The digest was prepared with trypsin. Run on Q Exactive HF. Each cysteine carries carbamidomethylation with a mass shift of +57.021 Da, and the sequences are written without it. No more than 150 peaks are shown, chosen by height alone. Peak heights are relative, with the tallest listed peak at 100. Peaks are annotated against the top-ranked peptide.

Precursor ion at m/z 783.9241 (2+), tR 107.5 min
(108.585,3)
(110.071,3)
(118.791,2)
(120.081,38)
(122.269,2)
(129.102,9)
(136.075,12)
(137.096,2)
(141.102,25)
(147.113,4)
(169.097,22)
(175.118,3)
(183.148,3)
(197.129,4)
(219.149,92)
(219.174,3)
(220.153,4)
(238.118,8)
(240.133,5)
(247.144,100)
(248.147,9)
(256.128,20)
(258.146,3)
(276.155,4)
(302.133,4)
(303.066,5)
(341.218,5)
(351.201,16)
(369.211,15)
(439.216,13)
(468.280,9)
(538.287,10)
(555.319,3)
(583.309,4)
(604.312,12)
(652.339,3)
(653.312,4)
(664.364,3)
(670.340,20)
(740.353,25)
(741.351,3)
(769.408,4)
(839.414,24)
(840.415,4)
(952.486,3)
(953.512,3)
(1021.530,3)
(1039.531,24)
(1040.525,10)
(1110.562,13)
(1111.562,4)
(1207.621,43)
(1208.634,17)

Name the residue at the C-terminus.
Residue: lysine (K).

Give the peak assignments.
immonium F at 120.081, y1-H2O at 129.102, immonium Y at 136.075, internal-PA-CO at 141.102, y1 at 147.113, internal-PA at 169.097, a2 at 219.149, a2 M+1 at 220.153, internal-PAS-H2O at 238.118, b2 at 247.144, b2 M+1 at 248.147, internal-PAS at 256.128, y2-H2O at 258.146, y2 at 276.155, internal-VSD at 302.133, internal-IPAS at 369.211, y3 at 439.216, internal-PASLV at 468.280, y4 at 538.287, y11++ at 604.312, y12-NH3++ at 652.339, y5 at 653.312, y6 at 740.353, y6 M+1 at 741.351, y7 at 839.414, y7 M+1 at 840.415, y9-H2O at 1021.530, y9 at 1039.531, y10 at 1110.562, y10 M+1 at 1111.562, y11 at 1207.621, y11 M+1 at 1208.634

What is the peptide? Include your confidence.
VFIPASLVSDVYEK
Confidence in the match: very strong